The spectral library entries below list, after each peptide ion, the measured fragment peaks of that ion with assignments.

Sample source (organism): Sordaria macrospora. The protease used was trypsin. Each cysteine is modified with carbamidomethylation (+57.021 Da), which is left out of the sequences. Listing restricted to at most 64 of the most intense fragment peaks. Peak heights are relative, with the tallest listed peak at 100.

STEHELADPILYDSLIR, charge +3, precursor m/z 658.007
136.073,12 Y immonium
175.119,11 y1
183.149,13 internal PI-CO
198.479,1
201.123,1 internal SL
211.144,4 internal PI
249.159,7 internal LY-CO
267.109,3 internal EH
271.177,2 y2-NH3
277.155,1 internal LY
288.202,3 y2
392.184,1 internal LYD
401.286,3 y3
442.694,1
455.190,6 b4
470.304,1 y4-H2O
488.319,41 y4
533.764,2
547.765,1
556.239,1 a5
566.252,4
584.230,16 b5
603.346,43 y5
679.304,2 b6-H2O
681.316,1
695.302,3
697.315,16 b6
748.399,1 y6-H2O
749.390,1
750.354,2
766.410,85 y6
768.349,15 b7
837.368,3
848.352,1
862.461,2 y7-NH3
865.372,24 b8-H2O
879.493,95 y7
883.378,100 b8
884.563,1
951.441,2
980.431,28 b9
992.570,6 y8
1065.514,3 a10
1089.623,5 y9
1093.515,21 b10
1206.588,2
Posterior probability: 99%

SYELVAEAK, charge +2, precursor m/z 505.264
72.081,4 V immonium
84.045,1 E-H2O immonium
84.081,2 K-NH3 immonium
86.097,4 L/I immonium
87.056,3
102.055,2 E immonium
129.102,5 y1-H2O
130.086,1 y1-NH3
136.075,10 Y immonium
147.113,4 y1
171.113,2 internal VA
178.086,4
185.164,2 internal LV-CO
196.511,2
197.129,2
200.139,2 y2-H2O
201.087,3 internal AE
213.160,1 internal LV
215.139,2 internal EL-CO
218.150,12 y2
223.107,100 a2
243.133,4 internal EL
251.102,21 b2
265.118,2 internal YE-CO
272.125,2 internal AEA
284.196,1 internal LVA
293.114,3 internal YE
300.154,2 internal VAE
324.192,3 internal ELV-H2O
329.181,4 y3-H2O
342.202,3 internal ELV
347.192,4 y3
371.194,1 internal VAEA
380.145,8 b3
395.228,2
413.239,3 internal ELVA
418.229,14 y4
443.213,1
517.298,14 y5
542.279,2
613.322,1
630.382,18 y6
741.409,4 y7-H2O
759.424,26 y7
Posterior probability: 99%